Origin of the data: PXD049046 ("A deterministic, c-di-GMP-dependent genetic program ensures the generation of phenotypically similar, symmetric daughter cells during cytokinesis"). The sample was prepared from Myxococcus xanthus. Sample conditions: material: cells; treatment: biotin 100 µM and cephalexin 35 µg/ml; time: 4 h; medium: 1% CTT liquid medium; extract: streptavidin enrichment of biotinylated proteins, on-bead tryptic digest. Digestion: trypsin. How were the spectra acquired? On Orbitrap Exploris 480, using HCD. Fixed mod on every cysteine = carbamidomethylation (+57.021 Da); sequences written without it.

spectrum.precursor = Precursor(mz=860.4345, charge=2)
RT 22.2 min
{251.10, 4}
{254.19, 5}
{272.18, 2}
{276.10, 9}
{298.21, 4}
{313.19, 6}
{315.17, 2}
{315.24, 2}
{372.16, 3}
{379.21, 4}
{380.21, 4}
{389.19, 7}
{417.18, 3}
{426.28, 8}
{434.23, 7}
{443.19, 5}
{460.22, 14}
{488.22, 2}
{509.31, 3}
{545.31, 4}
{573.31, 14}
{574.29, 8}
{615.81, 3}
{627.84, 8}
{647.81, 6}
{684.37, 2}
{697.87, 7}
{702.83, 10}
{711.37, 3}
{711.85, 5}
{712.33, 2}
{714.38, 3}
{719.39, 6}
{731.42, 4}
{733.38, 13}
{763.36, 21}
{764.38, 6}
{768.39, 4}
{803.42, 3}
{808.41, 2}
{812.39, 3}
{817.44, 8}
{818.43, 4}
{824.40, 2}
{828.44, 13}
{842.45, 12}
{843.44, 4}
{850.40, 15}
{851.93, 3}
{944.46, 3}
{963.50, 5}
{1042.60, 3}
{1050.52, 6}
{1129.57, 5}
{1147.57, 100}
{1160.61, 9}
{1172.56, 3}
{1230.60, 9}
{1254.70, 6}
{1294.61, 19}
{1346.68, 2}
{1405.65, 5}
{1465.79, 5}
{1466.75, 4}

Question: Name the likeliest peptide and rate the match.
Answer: IAIQM(ox)PSLSPTMTEGK
Certainty: firm, 99%

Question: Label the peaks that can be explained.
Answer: internal-QM(ox) = 276.10 | b3 = 298.21 | internal-AIQ = 313.19 | y3-H2O = 315.17 | internal-IQM(ox) = 389.19 | y8-NH3++ = 417.18 | b4 = 426.28 | y4 = 434.23 | internal-AIQM(ox) = 460.22 | b5-CH4SO = 509.31 | a5 = 545.31 | b5 = 573.31 | y11++ = 574.29 | y12++ = 647.81 | y13-H2O++ = 702.83 | y7 = 763.36 | prec-CH4SO++ = 828.44 | y8 = 850.40 | prec-NH3++ = 851.93 | y9 = 963.50 | y10 = 1050.52 | y11-H2O = 1129.57 | y11 = 1147.57 | y12 = 1294.61 | y13-NH3 = 1405.65

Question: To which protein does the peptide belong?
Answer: Acetyltransferase component of pyruvate dehydrogenase complex (BHS09_12845, A0AAE6FYY4), residues 125 to 140; it is shared, with other genes numbering 1.

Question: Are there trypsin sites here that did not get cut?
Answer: No missed sites.

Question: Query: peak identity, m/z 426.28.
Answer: The annotation at m/z 426.28 is b4, which stands for the first 4 residues (IAIQ), charge 1+.